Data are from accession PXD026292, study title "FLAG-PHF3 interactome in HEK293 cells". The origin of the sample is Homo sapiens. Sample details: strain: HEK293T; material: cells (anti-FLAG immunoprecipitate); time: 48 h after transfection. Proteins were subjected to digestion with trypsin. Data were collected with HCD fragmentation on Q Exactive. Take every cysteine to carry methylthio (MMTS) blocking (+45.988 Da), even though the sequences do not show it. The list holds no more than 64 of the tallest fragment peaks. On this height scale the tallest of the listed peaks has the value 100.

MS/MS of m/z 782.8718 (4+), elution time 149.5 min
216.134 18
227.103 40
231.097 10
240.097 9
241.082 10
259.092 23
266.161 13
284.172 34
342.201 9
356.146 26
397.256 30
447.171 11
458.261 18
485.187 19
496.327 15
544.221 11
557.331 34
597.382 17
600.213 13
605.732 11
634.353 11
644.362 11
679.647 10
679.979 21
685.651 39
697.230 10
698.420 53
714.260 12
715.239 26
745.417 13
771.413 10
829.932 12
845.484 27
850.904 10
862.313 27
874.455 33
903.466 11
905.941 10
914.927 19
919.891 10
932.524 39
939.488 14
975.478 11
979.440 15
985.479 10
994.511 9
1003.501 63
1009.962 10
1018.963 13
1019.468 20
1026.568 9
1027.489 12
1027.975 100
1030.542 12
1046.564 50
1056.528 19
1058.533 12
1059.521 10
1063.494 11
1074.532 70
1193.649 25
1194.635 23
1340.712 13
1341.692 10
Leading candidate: SKIEVSTEEAPEEEN(deam)DFFNSFTTVLHK
Confidence: probable
Mods: deamidation on N15; Elemental formula: C138H206N32O51; Precursor error: +2.3 ppm; Intensity explained: 76%; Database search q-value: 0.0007; Protein match: PHD finger protein 3 (PHF3, Q92576); Organism: Homo sapiens; Measured neutral mass: 3127.458 Da; Residues the ladder does not order: S1-K2, I3-E4, E13-D16, H26-K27
Labelled peaks:
m/z 216.134: b(2)
m/z 227.103: PE internal
m/z 231.097: TE internal
m/z 241.082: EE-H2O internal
m/z 259.092: EE internal
m/z 266.161: y(2)-H2O
m/z 284.172: y(2)
m/z 342.201: IEV internal
m/z 356.146: PEE internal
m/z 397.256: y(3)
m/z 447.171: STEE internal
m/z 458.261: b(4)
m/z 485.187: PEEE internal
m/z 496.327: y(4)
m/z 557.331: b(5)
m/z 597.382: y(5)
m/z 600.213: PEEEN(deam) internal
m/z 644.362: b(6)
m/z 685.651: y(17)^3
m/z 698.420: y(6)
m/z 715.239: PEEEN(deam)D internal
m/z 745.417: b(7)
m/z 845.484: y(7)
m/z 874.455: b(8)
m/z 914.927: y(15)^2
m/z 932.524: y(8)
m/z 979.440: y(16)^2
m/z 985.479: b(9)-H2O
m/z 1003.501: b(9)
m/z 1018.963: y(17)-H2O^2
m/z 1019.468: y(17)-NH3^2
m/z 1027.975: y(17)^2
m/z 1046.564: y(9)
m/z 1056.528: b(10)-H2O
m/z 1063.494: y(18)^2
m/z 1074.532: b(10)
m/z 1193.649: y(10)
m/z 1340.712: y(11)